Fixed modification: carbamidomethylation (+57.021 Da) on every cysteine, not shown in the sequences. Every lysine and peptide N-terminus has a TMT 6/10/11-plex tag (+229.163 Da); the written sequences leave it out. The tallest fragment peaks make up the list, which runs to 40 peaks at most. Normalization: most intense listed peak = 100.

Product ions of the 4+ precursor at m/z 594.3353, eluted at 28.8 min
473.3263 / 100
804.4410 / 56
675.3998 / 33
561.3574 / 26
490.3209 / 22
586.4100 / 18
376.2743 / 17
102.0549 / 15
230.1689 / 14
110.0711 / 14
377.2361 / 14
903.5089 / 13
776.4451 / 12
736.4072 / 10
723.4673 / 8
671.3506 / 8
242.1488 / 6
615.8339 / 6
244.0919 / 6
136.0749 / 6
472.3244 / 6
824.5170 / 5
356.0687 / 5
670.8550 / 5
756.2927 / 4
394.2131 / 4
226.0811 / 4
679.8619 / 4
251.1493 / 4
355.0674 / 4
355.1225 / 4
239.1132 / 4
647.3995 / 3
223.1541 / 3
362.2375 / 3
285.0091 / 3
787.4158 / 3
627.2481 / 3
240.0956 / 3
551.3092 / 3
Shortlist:
#1 FLANEVLQENYTHLPK: 99%
Mods: only the fixed ones
Monoisotopic mass: 2373.3098 Da
Cleavages seen: 14 of 15
Order not shown by the fragments: N10-Y11
Ions assigned: imm. E 102.0549; imm. H 110.0711; imm. Y 136.0749; internal-HL-CO 223.1541; internal-NE-H2O 226.0811; intact tag 230.1689; internal-TH 239.1132; internal-LQ 242.1488; internal-NE 244.0919; internal-HL 251.1493; y4(2+) 362.2375; y1 376.2743; b1 377.2361; y2 473.3263; b2 490.3209; y7(2+) 551.3092; b3 561.3574; y3 586.4100; y8(2+) 615.8339; y9-H2O(2+) 670.8550; y9-NH3(2+) 671.3506; b4 675.3998; y9(2+) 679.8619; y4 723.4673; y10(2+) 736.4072; a5 776.4451; b5-NH3 787.4158; b5 804.4410; y5 824.5170; b6 903.5089

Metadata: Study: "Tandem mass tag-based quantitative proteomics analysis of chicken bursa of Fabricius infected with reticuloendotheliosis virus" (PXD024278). The sample analysed here came from Gallus gallus. Recorded for this sample: strain: specific-pathogen-free chicken; material: bursa of Fabricius; fraction: 5. The digestion used trypsin. Instrument: Q Exactive Plus, HCD.